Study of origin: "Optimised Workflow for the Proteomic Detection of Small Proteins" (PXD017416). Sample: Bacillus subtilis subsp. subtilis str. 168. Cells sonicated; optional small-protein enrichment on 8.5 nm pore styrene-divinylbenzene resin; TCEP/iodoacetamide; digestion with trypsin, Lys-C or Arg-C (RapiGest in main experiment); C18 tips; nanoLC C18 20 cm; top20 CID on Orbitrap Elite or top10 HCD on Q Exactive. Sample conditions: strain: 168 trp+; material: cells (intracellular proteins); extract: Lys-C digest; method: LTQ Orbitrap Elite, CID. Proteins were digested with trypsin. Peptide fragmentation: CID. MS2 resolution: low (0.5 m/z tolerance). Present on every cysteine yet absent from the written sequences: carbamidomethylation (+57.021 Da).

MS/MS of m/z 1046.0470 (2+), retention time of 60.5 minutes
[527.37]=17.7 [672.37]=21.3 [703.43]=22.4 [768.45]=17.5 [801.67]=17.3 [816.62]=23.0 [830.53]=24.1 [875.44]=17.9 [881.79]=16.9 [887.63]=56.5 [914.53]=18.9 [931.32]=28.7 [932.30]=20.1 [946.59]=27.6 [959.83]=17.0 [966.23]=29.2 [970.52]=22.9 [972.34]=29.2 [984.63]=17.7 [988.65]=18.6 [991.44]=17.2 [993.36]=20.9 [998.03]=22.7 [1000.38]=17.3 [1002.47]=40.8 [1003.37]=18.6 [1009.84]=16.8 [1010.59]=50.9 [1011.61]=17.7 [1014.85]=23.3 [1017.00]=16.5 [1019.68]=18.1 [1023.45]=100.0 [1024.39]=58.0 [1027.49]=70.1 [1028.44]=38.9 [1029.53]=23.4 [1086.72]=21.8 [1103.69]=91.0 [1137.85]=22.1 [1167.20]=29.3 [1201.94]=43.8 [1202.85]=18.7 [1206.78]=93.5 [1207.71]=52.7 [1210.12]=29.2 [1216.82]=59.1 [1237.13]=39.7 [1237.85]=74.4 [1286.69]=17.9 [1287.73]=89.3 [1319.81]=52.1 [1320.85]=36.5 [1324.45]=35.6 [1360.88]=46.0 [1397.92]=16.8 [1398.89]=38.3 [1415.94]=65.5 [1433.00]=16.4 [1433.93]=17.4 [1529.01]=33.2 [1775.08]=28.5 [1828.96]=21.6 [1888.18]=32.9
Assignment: no peptide assigned
Observed mass: 2090.079 Da